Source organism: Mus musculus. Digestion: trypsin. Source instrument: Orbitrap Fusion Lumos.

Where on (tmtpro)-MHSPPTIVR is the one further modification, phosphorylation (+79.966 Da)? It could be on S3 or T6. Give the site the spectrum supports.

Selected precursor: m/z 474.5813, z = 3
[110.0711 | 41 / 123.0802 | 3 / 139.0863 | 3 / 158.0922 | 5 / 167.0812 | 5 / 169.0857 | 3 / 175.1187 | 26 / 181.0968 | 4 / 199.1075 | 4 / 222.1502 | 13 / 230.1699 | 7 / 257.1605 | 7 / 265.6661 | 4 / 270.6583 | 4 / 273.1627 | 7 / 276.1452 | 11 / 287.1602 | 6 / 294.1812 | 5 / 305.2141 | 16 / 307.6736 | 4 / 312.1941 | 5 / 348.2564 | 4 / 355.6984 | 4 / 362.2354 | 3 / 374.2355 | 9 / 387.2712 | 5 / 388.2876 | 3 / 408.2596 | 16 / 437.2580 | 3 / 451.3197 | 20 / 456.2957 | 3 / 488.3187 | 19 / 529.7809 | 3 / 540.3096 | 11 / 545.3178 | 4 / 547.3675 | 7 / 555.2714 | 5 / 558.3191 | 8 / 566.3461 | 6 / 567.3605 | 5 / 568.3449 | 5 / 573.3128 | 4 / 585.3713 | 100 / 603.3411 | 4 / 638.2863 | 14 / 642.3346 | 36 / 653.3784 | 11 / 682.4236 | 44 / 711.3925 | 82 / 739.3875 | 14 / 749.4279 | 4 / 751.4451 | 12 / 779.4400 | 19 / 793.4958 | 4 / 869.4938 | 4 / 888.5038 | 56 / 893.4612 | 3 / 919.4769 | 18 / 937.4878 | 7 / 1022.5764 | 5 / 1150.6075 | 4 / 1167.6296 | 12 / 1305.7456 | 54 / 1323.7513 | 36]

The modified residue is S3: (tmtpro)-MHS(ph)PPTIVR. y4 at 488.3187, y5 at 585.3713 and y6 at 682.4236 can be matched with the modification on S3, but not with it on T6.

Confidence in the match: 99%
Fragment annotation: 585.3713 = y5, 888.5038 = y8-H3PO4, 682.4236 = y6, 110.0711 = imm(H), 642.3346 = b3-H3PO4, 175.1187 = y1, 488.3187 = y4, 408.2596 = a1, 305.2141 = tag ion, 739.3875 = b4-H3PO4, 751.4451 = y7-H3PO4, 937.4878 = b6-H3PO4, 257.1605 = y2-NH3, 287.1602 = b2++, 568.3449 = y5-NH3, 387.2712 = y3, 312.1941 = PTI internal, 158.0922 = y1-NH3, 567.3605 = y5-H2O, 294.1812 = PTI-H2O internal, 199.1075 = PT internal, 573.3128 = b2, 545.3178 = a2, 181.0968 = PT-H2O internal